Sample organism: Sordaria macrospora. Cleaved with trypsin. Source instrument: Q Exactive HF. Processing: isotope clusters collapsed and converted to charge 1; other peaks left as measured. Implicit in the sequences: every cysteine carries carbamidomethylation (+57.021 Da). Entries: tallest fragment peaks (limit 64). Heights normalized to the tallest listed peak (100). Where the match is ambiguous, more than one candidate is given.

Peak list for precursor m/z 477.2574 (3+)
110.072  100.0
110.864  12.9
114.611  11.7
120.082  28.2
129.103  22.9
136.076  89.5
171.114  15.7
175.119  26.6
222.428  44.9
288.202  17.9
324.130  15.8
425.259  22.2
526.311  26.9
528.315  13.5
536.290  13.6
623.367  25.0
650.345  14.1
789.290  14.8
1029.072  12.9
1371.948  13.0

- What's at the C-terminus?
  Residue: arginine (R).

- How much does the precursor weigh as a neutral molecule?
  With 1.00728 as the proton mass, (m/z − 1.00728) × 3 = 1428.750 Da.

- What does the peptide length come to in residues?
  Length: 13 residues.

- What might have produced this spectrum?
  VGEHIGVDPTHIR (almost certain, 99%)

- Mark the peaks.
  110.072 immonium H, 129.103 a2, 171.114 int. IG, 175.119 y1, 288.202 y2, 324.130 int. GEH, 425.259 y3, 526.311 y4, 536.290 b5, 623.367 y5

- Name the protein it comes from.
  ubiquitinyl hydrolase 1 (SMACR_02643, A0A8S9A397), residues 891 to 903.

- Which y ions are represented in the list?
  y1, y2, y3, y4 and y5.

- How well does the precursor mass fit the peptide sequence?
  The calculated m/z comes out at 477.2564, for an error of +2.1 ppm.

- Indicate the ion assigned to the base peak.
  The signal at m/z 110.072 is annotated immonium H: the immonium ion of histidine.